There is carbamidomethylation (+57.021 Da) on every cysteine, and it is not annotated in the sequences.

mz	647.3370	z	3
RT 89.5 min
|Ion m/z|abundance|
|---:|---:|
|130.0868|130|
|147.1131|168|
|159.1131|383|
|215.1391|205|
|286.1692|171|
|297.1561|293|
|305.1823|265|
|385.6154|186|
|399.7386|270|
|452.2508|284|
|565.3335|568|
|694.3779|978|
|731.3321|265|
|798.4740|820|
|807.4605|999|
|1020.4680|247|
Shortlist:
- SVWKDDTSTILELFSAK 0.99
Modifications: none; Elemental formula: C88H138N20O29; Mass error: -2.4 ppm; Share of listed intensity explained: 72%; Cleavages seen: 8 of 16; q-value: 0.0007; Source protein: Titin (Ttn, A2ASS6)
Peak identities:
m/z 130.0868: y1-NH3
m/z 147.1131: y1
m/z 159.1131: a2
m/z 215.1391: TI internal
m/z 305.1823: y3
m/z 452.2508: y4
m/z 565.3335: y5
m/z 694.3779: y6
m/z 731.3321: b6
m/z 807.4605: y7
m/z 1020.4680: b9

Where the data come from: The biological source of the sample is Mus musculus. Proteins were subjected to digestion with trypsin. The mass spectrometer used for acquisition was Q Exactive.